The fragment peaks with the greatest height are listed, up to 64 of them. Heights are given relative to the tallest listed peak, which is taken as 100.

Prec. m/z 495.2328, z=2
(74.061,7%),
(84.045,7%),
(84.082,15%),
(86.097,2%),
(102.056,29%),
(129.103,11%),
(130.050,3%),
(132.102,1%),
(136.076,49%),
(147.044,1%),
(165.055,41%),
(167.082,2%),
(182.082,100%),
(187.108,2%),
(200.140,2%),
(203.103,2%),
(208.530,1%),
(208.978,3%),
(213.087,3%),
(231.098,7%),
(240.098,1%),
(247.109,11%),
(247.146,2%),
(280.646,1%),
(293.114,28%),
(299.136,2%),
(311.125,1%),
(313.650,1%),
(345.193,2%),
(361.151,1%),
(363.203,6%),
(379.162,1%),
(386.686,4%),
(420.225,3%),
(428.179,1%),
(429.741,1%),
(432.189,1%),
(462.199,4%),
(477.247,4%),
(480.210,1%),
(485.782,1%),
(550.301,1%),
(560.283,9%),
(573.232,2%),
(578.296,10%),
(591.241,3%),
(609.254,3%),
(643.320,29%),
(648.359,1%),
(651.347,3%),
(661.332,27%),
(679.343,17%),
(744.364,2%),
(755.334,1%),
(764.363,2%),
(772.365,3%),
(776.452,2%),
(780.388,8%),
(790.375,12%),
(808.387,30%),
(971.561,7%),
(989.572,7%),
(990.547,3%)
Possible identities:
  KAYGGTTEY (99%)
Calculated monoisotopic mass: 988.4502 Da; Precursor error: +0.9 ppm; Matched intensity: 70%; Backbone bonds with an ion: 7 of 8; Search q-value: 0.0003; Protein: Immunoglobulin heavy variable 3-49 (IGHV3-49, A0A0A0MS15); Location: 73-81; Protein's organism: Homo sapiens; Order not fixed by the main ion series: K1-A2
Fragment annotation: 74.061 [immonium T], 84.045 [immonium E-H2O], 84.082 [immonium K-NH3], 102.056 [immonium E], 136.076 [immonium Y], 182.082 [y1], 200.140 [b2], 203.103 [int(TT)], 213.087 [int(TE-H2O)], 231.098 [int(TE)], 280.646 [b6-H2O²⁺], 293.114 [y2-H2O], 311.125 [y2], 345.193 [b3-H2O], 363.203 [b3], 379.162 [int(YGGT)], 420.225 [b4], 477.247 [b5], 550.301 [a6], 560.283 [b6-H2O], 578.296 [b6], 609.254 [y6-H2O], 651.347 [a7], 661.332 [b7-H2O], 679.343 [b7], 780.388 [a8], 790.375 [b8-H2O], 808.387 [b8]

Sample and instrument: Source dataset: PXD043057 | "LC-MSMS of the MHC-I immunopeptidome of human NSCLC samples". The sample was sourced from Homo sapiens. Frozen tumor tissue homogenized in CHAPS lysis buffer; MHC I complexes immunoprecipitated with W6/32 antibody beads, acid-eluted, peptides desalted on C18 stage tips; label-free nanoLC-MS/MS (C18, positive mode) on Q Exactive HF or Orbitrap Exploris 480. The sample: material: lung tumor tissue; clinical group: non-small cell lung carcinoma; extract: MHC class I immunoprecipitation (W6/32), eluted peptides. Undigested sample; no protease applied.